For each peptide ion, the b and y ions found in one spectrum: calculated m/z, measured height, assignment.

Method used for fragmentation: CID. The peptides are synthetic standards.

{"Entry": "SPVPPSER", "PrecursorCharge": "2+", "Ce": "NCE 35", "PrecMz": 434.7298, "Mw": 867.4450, "peak_list": [[175.119,6,"y_1"],[185.092,76,"b_2"],[244.627,7,"y_4²⁺"],[284.160,360,"b_3"],[293.153,254,"y_5²⁺"],[304.162,1,"y_2"],[342.687,214,"y_6²⁺"],[381.213,16,"b_4"],[391.194,32,"y_3"],[391.214,32,"y_7²⁺"],[478.266,1,"b_5"],[488.246,95,"y_4"],[565.298,1,"b_6"],[585.299,999,"y_5"],[684.367,78,"y_6"],[694.341,8,"b_7"],[781.420,1,"y_7"]]}

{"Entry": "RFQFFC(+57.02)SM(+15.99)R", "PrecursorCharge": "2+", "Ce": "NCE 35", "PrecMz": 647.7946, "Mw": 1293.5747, "peak_list": [[304.177,191,"b_2"],[322.154,224,"y_2"],[358.646,9,"y_5²⁺"],[363.690,67,"b_5²⁺"],[409.186,114,"y_3"],[432.181,371,"y_6²⁺"],[432.235,371,"b_3"],[443.705,37,"b_6²⁺"],[487.221,47,"b_7²⁺"],[560.739,44,"b_8²⁺"],[569.744,117,"y_8²⁺"],[579.304,625,"b_4"],[716.285,147,"y_5"],[726.372,999,"b_5"],[863.354,137,"y_6"],[886.403,777,"b_6"],[973.435,463,"b_7"],[991.412,188,"y_7"],[1120.470,661,"b_8"],[1138.481,574,"y_8"]]}

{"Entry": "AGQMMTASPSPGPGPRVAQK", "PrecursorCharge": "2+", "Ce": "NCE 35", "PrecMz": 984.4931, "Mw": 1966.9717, "peak_list": [[275.171,1,"y_2"],[346.208,45,"y_3"],[388.165,31,"b_4"],[445.277,25,"y_4"],[503.793,25,"y_10²⁺"],[519.205,34,"b_5"],[547.309,10,"y_11²⁺"],[595.836,40,"y_12²⁺"],[601.378,9,"y_5"],[620.253,36,"b_6"],[639.352,33,"y_13²⁺"],[691.290,47,"b_7"],[698.431,50,"y_6"],[725.394,128,"y_15²⁺"],[755.452,13,"y_7"],[762.358,25,"b_16²⁺"],[778.322,86,"b_8"],[790.914,101,"y_16²⁺"],[811.893,9,"b_17²⁺"],[847.411,49,"b_18²⁺"],[852.505,119,"y_8"],[875.375,12,"b_9"],[909.526,52,"y_9"],[948.975,21,"y_19²⁺"],[962.407,77,"b_10"],[1006.579,442,"y_10"],[1059.460,5,"b_11"],[1093.611,95,"y_11"],[1116.481,25,"b_12"],[1190.664,999,"y_12"],[1270.555,10,"b_14"],[1277.696,539,"y_13"],[1348.733,245,"y_14"],[1367.608,4,"b_15"],[1449.781,214,"y_15"],[1523.709,16,"b_16"],[1580.821,62,"y_16"],[1622.778,29,"b_17"],[1693.815,40,"b_18"],[1711.862,12,"y_17"],[1821.873,8,"b_19"],[1839.920,5,"y_18"]]}

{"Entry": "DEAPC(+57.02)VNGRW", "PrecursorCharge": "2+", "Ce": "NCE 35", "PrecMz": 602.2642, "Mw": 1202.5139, "peak_list": [[205.097,22,"y_1"],[245.077,149,"b_2"],[316.114,130,"b_3"],[316.169,130,"y_5²⁺"],[361.198,9,"y_2"],[396.185,7,"y_6²⁺"],[413.167,6,"b_4"],[418.220,53,"y_3"],[444.711,999,"y_7²⁺"],[480.229,393,"y_8²⁺"],[500.219,28,"b_9²⁺"],[532.263,107,"y_4"],[544.751,9,"y_9²⁺"],[573.197,17,"b_5"],[631.331,39,"y_5"],[672.266,61,"b_6"],[786.309,24,"b_7"],[791.362,18,"y_6"],[843.330,5,"b_8"],[888.414,392,"y_7"],[959.452,58,"y_8"],[999.431,51,"b_9"],[1088.494,1,"y_9"]]}

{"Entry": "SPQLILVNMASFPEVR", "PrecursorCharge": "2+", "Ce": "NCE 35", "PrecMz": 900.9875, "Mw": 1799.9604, "peak_list": [[274.187,81,"y_2"],[313.151,7,"b_3"],[403.230,19,"y_3"],[426.235,64,"b_4"],[468.734,6,"y_8²⁺"],[500.283,999,"y_4"],[539.319,107,"b_5"],[575.290,4,"y_10²⁺"],[647.351,356,"y_5"],[652.403,122,"b_6"],[688.374,12,"y_12²⁺"],[734.383,395,"y_6"],[751.471,220,"b_7"],[805.420,283,"y_7"],[808.945,45,"y_14²⁺"],[857.471,19,"y_15²⁺"],[865.514,63,"b_8"],[936.461,119,"y_8"],[996.555,136,"b_9"],[1050.504,500,"y_9"],[1067.592,339,"b_10"],[1149.572,273,"y_10"],[1154.624,230,"b_11"],[1262.656,289,"y_11"],[1301.692,424,"b_12"],[1375.740,68,"y_12"],[1398.745,5,"b_13"],[1488.824,23,"y_13"],[1527.788,22,"b_14"],[1616.883,2,"y_14"],[1626.856,99,"b_15"]]}

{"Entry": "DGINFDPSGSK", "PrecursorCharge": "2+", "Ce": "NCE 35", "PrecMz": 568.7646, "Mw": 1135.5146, "peak_list": [[173.056,9,"b_2"],[234.145,15,"y_2"],[238.129,1,"y_5²⁺"],[286.140,232,"b_3"],[291.166,23,"y_3"],[369.177,8,"y_7²⁺"],[378.198,17,"y_4"],[400.183,117,"b_4"],[426.198,64,"y_8²⁺"],[475.251,336,"y_5"],[482.740,159,"y_9²⁺"],[511.251,24,"y_10²⁺"],[547.251,180,"b_5"],[590.278,527,"y_6"],[662.278,149,"b_6"],[737.346,441,"y_7"],[759.331,4,"b_7"],[846.363,13,"b_8"],[851.389,999,"y_8"],[903.384,12,"b_9"],[964.473,9,"y_9"],[990.416,19,"b_10"],[1021.495,1,"y_10"]]}

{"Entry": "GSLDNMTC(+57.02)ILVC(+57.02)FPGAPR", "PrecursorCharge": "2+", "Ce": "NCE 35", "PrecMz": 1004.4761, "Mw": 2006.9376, "peak_list": [[343.209,20,"y_3"],[373.172,9,"b_4"],[400.230,22,"y_4"],[487.215,8,"b_5"],[497.283,516,"y_5"],[565.313,4,"y_10²⁺"],[618.255,27,"b_6"],[644.352,403,"y_6"],[645.328,98,"y_11²⁺"],[719.303,24,"b_7"],[761.372,7,"y_13²⁺"],[804.382,999,"y_7"],[818.394,14,"y_14²⁺"],[875.907,10,"y_15²⁺"],[879.333,31,"b_8"],[903.451,547,"y_8"],[932.449,22,"y_16²⁺"],[992.418,71,"b_9"],[1016.535,444,"y_9"],[1105.502,150,"b_10"],[1129.619,137,"y_10"],[1204.570,273,"b_11"],[1289.649,177,"y_11"],[1364.601,161,"b_12"],[1390.697,207,"y_12"],[1511.669,217,"b_13"],[1521.737,34,"y_13"],[1608.722,18,"b_14"],[1635.780,16,"y_14"],[1665.743,20,"b_15"],[1736.781,168,"b_16"],[1833.833,9,"b_17"],[1863.891,1,"y_16"]]}

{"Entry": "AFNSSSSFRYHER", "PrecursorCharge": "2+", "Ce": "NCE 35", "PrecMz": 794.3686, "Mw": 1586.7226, "peak_list": [[304.162,73,"y_2"],[333.156,76,"b_3"],[420.188,87,"b_4"],[441.220,231,"y_3"],[454.230,51,"y_6²⁺"],[497.746,48,"y_7²⁺"],[507.220,30,"b_5"],[541.262,96,"y_8²⁺"],[574.262,21,"b_10²⁺"],[584.778,95,"y_9²⁺"],[594.252,44,"b_6"],[604.284,416,"y_4"],[628.294,207,"y_10²⁺"],[642.791,92,"b_11²⁺"],[681.284,47,"b_7"],[685.316,177,"y_11²⁺"],[707.313,302,"b_12²⁺"],[758.850,115,"y_12²⁺"],[760.385,59,"y_5"],[828.352,15,"b_8"],[907.453,45,"y_6"],[984.453,371,"b_9"],[994.485,46,"y_7"],[1081.517,37,"y_8"],[1147.517,194,"b_10"],[1168.549,4,"y_9"],[1255.581,2,"y_10"],[1284.576,270,"b_11"],[1369.624,52,"y_11"],[1413.618,999,"b_12"]]}

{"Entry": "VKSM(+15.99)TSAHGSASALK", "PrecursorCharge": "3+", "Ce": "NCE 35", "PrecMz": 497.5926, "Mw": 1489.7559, "peak_list": [[147.113,9,"y_1"],[158.105,2,"b_3²⁺"],[166.121,5,"y_3²⁺"],[228.171,54,"b_2"],[245.155,2,"y_5²⁺"],[260.197,7,"y_2"],[282.147,3,"b_5²⁺"],[315.203,10,"b_3"],[317.182,6,"y_7²⁺"],[331.234,11,"y_3"],[361.181,5,"b_7²⁺"],[385.711,71,"y_8²⁺"],[418.266,14,"y_4"],[421.230,51,"y_9²⁺"],[429.711,84,"b_8²⁺"],[458.221,57,"b_9²⁺"],[462.238,37,"b_4"],[464.746,239,"y_10²⁺"],[489.303,49,"y_5"],[501.737,3,"b_10²⁺"],[515.270,36,"y_11²⁺"],[537.256,12,"b_11²⁺"],[563.286,16,"b_5"],[576.335,21,"y_6"],[580.772,24,"b_12²⁺"],[616.290,66,"b_13²⁺"],[632.304,999,"y_13²⁺"],[633.357,233,"y_7"],[650.318,17,"b_6"],[672.832,143,"b_14²⁺"],[696.351,70,"y_14²⁺"],[721.355,28,"b_7"],[770.416,19,"y_8"],[841.453,6,"y_9"],[858.414,3,"b_8"],[915.435,4,"b_9"],[928.485,3,"y_10"],[1002.467,1,"b_10"],[1029.532,6,"y_11"],[1176.568,1,"y_12"]]}

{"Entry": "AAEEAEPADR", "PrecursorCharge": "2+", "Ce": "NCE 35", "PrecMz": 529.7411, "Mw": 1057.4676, "peak_list": [[143.081,1,"b_2"],[175.119,38,"y_1"],[272.124,69,"b_3"],[290.146,17,"y_2"],[294.143,6,"y_5²⁺"],[361.183,13,"y_3"],[394.183,7,"y_7²⁺"],[401.167,137,"b_4"],[458.236,999,"y_4"],[472.204,198,"b_5"],[494.223,68,"y_9²⁺"],[587.278,406,"y_5"],[601.246,383,"b_6"],[658.315,297,"y_6"],[698.299,9,"b_7"],[769.336,26,"b_8"],[787.358,213,"y_7"],[884.363,29,"b_9"],[916.401,56,"y_8"],[987.438,1,"y_9"]]}